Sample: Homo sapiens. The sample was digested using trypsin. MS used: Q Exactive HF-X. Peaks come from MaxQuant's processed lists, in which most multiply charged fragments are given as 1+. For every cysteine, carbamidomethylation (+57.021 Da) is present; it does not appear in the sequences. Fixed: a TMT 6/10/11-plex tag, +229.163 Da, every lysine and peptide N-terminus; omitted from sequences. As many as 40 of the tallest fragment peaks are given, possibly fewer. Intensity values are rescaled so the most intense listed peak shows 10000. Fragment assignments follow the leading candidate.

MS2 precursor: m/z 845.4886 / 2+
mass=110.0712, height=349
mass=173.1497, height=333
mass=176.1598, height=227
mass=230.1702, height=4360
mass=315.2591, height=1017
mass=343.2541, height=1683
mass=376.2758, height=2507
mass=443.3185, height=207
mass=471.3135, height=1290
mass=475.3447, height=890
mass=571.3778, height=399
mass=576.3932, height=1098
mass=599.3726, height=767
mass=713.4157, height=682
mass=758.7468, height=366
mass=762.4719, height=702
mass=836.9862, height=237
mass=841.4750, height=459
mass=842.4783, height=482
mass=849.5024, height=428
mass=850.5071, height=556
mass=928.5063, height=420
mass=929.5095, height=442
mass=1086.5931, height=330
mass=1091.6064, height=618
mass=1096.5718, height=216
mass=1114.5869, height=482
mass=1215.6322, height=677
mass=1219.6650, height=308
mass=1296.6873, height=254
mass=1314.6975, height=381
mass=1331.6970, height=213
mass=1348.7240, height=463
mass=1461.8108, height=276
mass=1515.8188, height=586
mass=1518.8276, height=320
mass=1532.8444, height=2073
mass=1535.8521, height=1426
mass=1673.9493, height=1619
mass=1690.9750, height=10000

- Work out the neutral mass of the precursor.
  It is 1688.963 Da, since (m/z − 1.00728) × 2 gives that value.

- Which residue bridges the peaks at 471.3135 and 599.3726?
  The spacing comes out at 128.0591. That corresponds to glutamine (Q), residue mass 128.0586.

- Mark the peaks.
  230.1702 (whole tag), 315.2591 (a1), 343.2541 (b1), 376.2758 (y1), 443.3185 (a2), 471.3135 (b2), 475.3447 (y2), 571.3778 (a3), 576.3932 (y3), 599.3726 (b3), 713.4157 (b4), 762.4719 (y4), 841.4750 (b5), 842.4783 (b5+i), 849.5024 (y5), 928.5063 (b6), 929.5095 (b6+i), 1086.5931 (a7), 1091.6064 (y7), 1096.5718 (b7-H2O), 1114.5869 (b7), 1215.6322 (b8), 1219.6650 (y8), 1296.6873 (b9-H2O), 1314.6975 (b9)

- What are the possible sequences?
  1. LQQNQSWTVK (prob. 0.99)

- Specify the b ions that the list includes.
  b1, b2, b3, b4, b5, b6, b7, b8 and b9.

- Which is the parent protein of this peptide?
  F-box only protein 50 (NCCRP1, Q6ZVX7), residues 146 to 155.

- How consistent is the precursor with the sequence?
  The theoretical value, m/z 845.4881, yields a relative error of +0.6 ppm.

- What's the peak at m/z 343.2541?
  m/z 343.2541 corresponds to b1, i.e. the first residue (L), charge 1+.